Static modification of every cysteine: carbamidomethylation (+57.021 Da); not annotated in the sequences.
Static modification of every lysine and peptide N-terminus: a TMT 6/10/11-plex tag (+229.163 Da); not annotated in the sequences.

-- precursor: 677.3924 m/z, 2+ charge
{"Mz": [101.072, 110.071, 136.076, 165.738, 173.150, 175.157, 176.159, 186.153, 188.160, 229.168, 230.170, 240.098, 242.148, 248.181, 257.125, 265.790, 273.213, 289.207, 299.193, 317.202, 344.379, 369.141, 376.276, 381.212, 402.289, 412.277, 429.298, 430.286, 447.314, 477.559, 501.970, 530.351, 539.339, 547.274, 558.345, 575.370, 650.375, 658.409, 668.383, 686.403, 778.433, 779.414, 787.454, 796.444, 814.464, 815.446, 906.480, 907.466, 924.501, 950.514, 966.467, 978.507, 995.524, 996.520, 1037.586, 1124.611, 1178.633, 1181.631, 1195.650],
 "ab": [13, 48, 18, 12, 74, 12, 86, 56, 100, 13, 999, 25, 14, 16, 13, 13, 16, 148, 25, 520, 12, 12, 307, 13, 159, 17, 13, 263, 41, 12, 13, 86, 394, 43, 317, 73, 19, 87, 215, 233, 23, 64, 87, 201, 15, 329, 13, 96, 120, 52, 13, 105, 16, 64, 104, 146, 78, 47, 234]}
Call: SLQQEYK (99%)
Molecular formula: C55[13C]8H102N12[15N]2O18; Theoretical neutral mass: 1352.7706 Da; Mass error: -0.2 ppm; Share of listed intensity explained: 79%; From protein: Focal adhesion kinase 1 (PTK2, Q05397); Protein positions: 1011-1017; Taxon: Homo sapiens; Neutral mass: 1352.770 Da; Stretches of unproven order: none
Peak labels: 376.276 [y1], 539.339 [y2], 668.383 [y3], 796.444 [y4], 924.501 [y5], 1037.586 [y6], 317.202 [b1], 430.286 [b2], 558.345 [b3], 686.403 [b4], 815.446 [b5], 978.507 [b6], 650.375 [y3-18], 778.433 [y4-18], 779.414 [y4-17], 906.480 [y5-18], 907.466 [y5-17], 412.277 [b2-18], 289.207 [a1], 402.289 [a2], 530.351 [a3], 658.409 [a4], 787.454 [a5], 950.514 [a6], 242.148 [LQ internal], 257.125 [QQ internal], 101.072 [Imm-Q], 136.076 [Imm-Y], 230.170 [intact tag]

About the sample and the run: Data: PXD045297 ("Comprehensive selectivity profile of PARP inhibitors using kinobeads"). The sample derives from Homo sapiens. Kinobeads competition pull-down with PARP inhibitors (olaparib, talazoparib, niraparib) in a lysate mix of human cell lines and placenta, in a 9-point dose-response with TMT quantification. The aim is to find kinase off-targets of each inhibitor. Experimental condition: material: lysate mix of HEK293, K-562, HepG2 cells and placenta; method: kinobeads pull-down, TMT labelled. The proteins had been digested by trypsin.